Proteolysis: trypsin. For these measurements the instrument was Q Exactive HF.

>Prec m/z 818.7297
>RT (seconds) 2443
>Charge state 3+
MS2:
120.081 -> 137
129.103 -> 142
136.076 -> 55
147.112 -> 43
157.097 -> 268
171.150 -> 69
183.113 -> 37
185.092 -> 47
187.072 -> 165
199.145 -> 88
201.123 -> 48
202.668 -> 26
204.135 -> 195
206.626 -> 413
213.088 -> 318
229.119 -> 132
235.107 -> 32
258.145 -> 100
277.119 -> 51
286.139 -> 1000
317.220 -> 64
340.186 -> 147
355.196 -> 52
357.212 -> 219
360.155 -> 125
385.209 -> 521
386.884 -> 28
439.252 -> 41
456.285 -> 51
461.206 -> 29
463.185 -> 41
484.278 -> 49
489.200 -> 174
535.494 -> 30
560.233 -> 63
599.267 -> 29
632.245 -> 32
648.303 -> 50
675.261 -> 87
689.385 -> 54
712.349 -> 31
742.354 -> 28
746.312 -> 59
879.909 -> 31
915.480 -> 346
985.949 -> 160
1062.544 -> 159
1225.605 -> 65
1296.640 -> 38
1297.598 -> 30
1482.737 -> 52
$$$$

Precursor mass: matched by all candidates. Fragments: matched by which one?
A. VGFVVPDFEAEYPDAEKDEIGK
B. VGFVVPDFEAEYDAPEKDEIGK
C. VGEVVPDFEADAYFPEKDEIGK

Option C.

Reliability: 0.99
Labelled peaks:
286.139 → b3
385.209 → b4
915.480 → y8
213.088 → internal PD
157.097 → b2
357.212 → a4
204.135 → y2
489.200 → internal PDFE
187.072 → internal GE
985.949 → y17^2+
1062.544 → y9
129.103 → a2
120.081 → F immonium
229.119 → internal EV
360.155 → internal PDF
258.145 → a3
199.145 → internal VV
675.261 → internal PDFEAD
171.150 → internal VV-CO
1225.605 → y10
317.220 → y3
560.233 → internal PDFEA
136.076 → Y immonium
689.385 → y6
1482.737 → y13
355.196 → internal PEK
277.119 → internal FE
456.285 → a5
484.278 → b5
201.123 → internal EV-CO
185.092 → internal PD-CO
147.112 → y1
463.185 → internal DFEA
1296.640 → y11
235.107 → internal AY
712.349 → internal PEKDEI
879.909 → y15^2+
599.267 → internal PEKDE